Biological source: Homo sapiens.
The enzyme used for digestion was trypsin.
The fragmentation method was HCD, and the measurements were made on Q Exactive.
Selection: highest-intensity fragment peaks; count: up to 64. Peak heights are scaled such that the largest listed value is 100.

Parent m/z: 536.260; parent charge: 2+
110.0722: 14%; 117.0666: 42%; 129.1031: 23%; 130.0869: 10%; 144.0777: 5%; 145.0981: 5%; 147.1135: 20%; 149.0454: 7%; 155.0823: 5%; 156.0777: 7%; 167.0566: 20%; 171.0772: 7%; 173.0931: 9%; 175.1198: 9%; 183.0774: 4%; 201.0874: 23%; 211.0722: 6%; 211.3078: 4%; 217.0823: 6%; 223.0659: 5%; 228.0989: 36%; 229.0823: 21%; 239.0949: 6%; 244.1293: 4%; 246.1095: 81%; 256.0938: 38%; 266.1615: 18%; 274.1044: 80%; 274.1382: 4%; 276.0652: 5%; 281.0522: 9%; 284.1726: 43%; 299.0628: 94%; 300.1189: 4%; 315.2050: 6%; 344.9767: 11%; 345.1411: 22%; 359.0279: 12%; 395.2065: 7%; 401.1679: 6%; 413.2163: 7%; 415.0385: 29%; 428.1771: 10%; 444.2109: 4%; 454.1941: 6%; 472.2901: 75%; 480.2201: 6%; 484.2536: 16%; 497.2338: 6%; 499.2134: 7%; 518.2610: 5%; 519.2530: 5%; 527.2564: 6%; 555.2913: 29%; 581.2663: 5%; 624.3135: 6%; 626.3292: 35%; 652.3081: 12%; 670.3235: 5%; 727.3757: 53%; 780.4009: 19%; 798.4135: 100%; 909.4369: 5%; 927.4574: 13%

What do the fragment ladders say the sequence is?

The precursor at m/z 536.260 with charge 2+ has a neutral mass of 1070.505 Da.

Reading the y ions from the C-terminus, with water plus a proton (19.018) as the start:
y1 147.1135: +128.0957 = K
y2 284.1726: +137.0591 = H
y3 413.2163: +129.0437 = E
y4 484.2536: +71.0373 = A
y5 555.2913: +71.0377 = A
y6 626.3292: +71.0379 = A
y7 727.3757: +101.0465 = T
y8 798.4135: +71.0378 = A
y9 927.4574: +129.0439 = E
Mass difference, last y ion to MH+: 144.06 = S with the terminal +57.02

b ions read from the N-terminal end; the starting point is a proton (1.007):
b2 274.1044: +273.0971 = perhaps C(+57.02) + L/I, or S + W (order unknown)
b3 345.1411: +71.0367 = A

We match the spectrum to [Carbamidomethyl]-SEATAAAEHK, calculated mass 1070.499 Da.

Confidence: 0.85
Ion assignments: immonium H = 110.0722, a1 = 117.0666, y1-H2O = 129.1031, y1-NH3 = 130.0869, int(AT-CO) = 145.0981, y1 = 147.1135, int(AT-H2O) = 155.0823, int(AT) = 173.0931, int(EA-H2O) = 183.0774, int(EA) = 201.0874, int(ATA) = 244.1293, a2 = 246.1095, b2-H2O = 256.0938, y2-H2O = 266.1615, b2 = 274.1044, y2 = 284.1726, b3 = 345.1411, y3-H2O = 395.2065, y3 = 413.2163, b4-H2O = 428.1771, y4 = 484.2536, b5-H2O = 499.2134, prec-H2O²⁺ = 527.2564, y5 = 555.2913, y6 = 626.3292, y7 = 727.3757, y8-H2O = 780.4009, y8 = 798.4135, y9 = 927.4574